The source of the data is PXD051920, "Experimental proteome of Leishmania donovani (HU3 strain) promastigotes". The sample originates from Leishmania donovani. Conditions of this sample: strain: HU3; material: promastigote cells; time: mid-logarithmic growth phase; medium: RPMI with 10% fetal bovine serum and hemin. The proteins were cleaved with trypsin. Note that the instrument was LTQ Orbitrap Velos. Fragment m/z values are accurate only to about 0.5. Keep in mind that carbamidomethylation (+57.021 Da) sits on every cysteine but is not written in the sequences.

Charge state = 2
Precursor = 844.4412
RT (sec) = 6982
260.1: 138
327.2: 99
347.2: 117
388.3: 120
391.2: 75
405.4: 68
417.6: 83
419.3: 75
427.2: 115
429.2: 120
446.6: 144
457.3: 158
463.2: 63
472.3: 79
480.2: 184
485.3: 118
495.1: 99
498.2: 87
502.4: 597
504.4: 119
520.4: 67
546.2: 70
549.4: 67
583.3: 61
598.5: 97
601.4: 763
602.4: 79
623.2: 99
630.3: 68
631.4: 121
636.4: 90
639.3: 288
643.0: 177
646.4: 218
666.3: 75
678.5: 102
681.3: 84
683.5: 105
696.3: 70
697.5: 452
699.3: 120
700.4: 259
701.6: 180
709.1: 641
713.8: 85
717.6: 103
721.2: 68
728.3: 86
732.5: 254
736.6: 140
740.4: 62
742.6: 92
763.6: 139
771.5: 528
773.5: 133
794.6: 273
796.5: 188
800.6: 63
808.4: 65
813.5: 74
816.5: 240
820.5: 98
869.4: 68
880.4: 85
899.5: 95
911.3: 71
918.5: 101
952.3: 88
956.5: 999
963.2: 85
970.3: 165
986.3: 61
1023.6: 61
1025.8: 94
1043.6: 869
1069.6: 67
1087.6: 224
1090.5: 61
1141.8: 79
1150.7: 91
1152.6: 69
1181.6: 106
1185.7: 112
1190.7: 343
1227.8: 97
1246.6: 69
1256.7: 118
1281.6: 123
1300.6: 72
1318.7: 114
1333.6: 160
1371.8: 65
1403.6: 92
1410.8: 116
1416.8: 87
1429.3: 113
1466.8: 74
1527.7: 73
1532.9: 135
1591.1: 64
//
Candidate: EAAPQ(+0.98)FSGQAVVNGAIK [0.95]
PTMs: deamidation on Q5
Calculated monoisotopic mass: 1686.8577 Da
Share of listed intensity explained: 41%
Cleavages seen: 10 of 16
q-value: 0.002
Peak assignments:
260.1 y2 +IK
388.3 y4 +GA
502.4 y5 +N
601.4 y6 +V
700.4 y7 +V
771.5 y8 +A
956.5 y10 +GQ
1043.6 y11 +S
1190.7 y12 +F
1416.8 y14 +PQ(+0.98)
709.1 y14^2
498.2 b5
1087.6 b11
1300.6 b13 +VN
583.3 y6-18
480.2 b5-18
1069.6 b11-18
899.5 y9 or b9-18
602.4 y6+i